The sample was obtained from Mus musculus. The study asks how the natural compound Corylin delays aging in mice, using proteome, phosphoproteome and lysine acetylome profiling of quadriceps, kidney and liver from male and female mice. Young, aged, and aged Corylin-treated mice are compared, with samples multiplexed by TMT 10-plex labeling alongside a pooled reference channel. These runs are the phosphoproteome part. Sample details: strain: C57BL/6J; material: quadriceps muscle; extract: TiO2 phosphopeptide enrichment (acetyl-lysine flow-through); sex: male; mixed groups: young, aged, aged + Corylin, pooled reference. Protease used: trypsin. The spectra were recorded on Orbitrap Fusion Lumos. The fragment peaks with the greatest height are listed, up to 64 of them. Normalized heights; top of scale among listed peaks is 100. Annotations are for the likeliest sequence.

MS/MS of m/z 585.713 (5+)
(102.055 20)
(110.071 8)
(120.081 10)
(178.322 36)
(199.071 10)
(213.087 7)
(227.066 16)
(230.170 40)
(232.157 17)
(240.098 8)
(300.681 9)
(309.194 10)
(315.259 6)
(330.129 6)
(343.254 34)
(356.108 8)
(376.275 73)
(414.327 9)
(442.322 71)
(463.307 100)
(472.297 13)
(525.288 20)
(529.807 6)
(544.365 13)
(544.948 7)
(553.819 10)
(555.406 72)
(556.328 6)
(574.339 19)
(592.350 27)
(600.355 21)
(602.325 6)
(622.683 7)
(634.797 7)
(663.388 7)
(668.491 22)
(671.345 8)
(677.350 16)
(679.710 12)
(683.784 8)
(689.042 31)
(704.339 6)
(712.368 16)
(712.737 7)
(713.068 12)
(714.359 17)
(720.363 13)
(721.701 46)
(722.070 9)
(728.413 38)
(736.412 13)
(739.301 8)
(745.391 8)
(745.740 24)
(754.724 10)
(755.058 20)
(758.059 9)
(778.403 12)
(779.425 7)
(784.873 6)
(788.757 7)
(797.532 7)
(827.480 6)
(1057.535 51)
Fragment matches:
y_1 +K(+229.16): 376.275
y_2 +S: 463.307
y_2²⁺: 232.157
y_3 +E: 592.350
y_4 +A: 663.388
b_1 +(+229.16)-L: 343.254
b_2 +V: 442.322
b_3 +I: 555.406
b_4 +L: 668.491
b_5 +E: 797.532
b_16³⁺: 721.701
b_17³⁺ +V: 754.724
b_18³⁺ +A: 778.403
y_3-H2O: 574.339
a_1: 315.259
a_2: 414.327
E immonium: 102.055
cleaved tag: 230.170
b_17³⁺ M+1: 755.058
Top candidate: (+229.16)-LVILEGELERS(+79.97)EERAEVAESK(+229.16) (prob. 99%)
Elemental formula: C117[13C]8H213N30[15N]2O45P; Theoretical neutral mass: 2923.5309 Da; Matched intensity: 51%; Backbone bonds with an ion: 10 of 20; Protein: Tropomyosin beta chain (Tpm2, P58774); Position in protein: 169-189; Taxon: Mus musculus; Measured neutral mass: 2923.529 Da